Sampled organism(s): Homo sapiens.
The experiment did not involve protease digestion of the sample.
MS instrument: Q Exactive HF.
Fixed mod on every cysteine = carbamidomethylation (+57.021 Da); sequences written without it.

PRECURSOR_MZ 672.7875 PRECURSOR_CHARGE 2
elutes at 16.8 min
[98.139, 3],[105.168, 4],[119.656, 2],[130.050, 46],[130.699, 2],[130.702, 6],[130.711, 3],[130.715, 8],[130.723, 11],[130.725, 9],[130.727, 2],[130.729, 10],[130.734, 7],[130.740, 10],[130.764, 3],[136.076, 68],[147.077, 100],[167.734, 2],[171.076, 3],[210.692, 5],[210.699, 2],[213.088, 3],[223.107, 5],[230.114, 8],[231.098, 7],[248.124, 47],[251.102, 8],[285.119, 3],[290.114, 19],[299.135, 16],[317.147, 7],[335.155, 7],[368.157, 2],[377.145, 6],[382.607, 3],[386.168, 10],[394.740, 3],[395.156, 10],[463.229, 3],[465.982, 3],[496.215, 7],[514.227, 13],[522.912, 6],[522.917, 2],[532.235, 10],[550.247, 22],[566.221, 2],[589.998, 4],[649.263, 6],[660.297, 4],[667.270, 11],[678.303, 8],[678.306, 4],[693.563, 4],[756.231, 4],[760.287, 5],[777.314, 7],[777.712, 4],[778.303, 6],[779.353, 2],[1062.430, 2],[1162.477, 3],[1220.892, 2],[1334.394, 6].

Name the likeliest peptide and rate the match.
GSYSGNTQGGTSTQ [very high, 99%]

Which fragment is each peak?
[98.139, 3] [?],[105.168, 4] [?],[119.656, 2] [?],[130.050, 46] [y1-NH3],[130.699, 2] [?],[130.702, 6] [?],[130.711, 3] [?],[130.715, 8] [?],[130.723, 11] [?],[130.725, 9] [?],[130.727, 2] [?],[130.729, 10] [?],[130.734, 7] [?],[130.740, 10] [?],[130.764, 3] [?],[136.076, 68] [immonium Y],[147.077, 100] [y1],[167.734, 2] [?],[171.076, 3] [?],[210.692, 5] [?],[210.699, 2] [?],[213.088, 3] [?],[223.107, 5] [int(SY-CO)],[230.114, 8] [y2-H2O],[231.098, 7] [y2-NH3],[248.124, 47] [y2],[251.102, 8] [int(SY)],[285.119, 3] [?],[290.114, 19] [b3-H2O],[299.135, 16] [?],[317.147, 7] [y3-H2O],[335.155, 7] [y3],[368.157, 2] [?],[377.145, 6] [b4-H2O],[382.607, 3] [?],[386.168, 10] [?],[394.740, 3] [?],[395.156, 10] [b4],[463.229, 3] [?],[465.982, 3] [?],[496.215, 7] [?],[514.227, 13] [?],[522.912, 6] [?],[522.917, 2] [?],[532.235, 10] [y6-H2O],[550.247, 22] [y6],[566.221, 2] [b6],[589.998, 4] [?],[649.263, 6] [b7-H2O],[660.297, 4] [y7-H2O],[667.270, 11] [b7],[678.303, 8] [?],[678.306, 4] [y7],[693.563, 4] [?],[756.231, 4] [?],[760.287, 5] [?],[777.314, 7] [b8-H2O],[777.712, 4] [?],[778.303, 6] [b8-NH3],[779.353, 2] [y8],[1062.430, 2] [?],[1162.477, 3] [?],[1220.892, 2] [?],[1334.394, 6] [?].

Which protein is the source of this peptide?
Heterogeneous nuclear ribonucleoprotein U-like protein 1 (HNRNPUL1, Q9BUJ2), residues 843 to 856.

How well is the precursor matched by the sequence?
By calculation the m/z is 672.7868, which means an error of +1.1 ppm.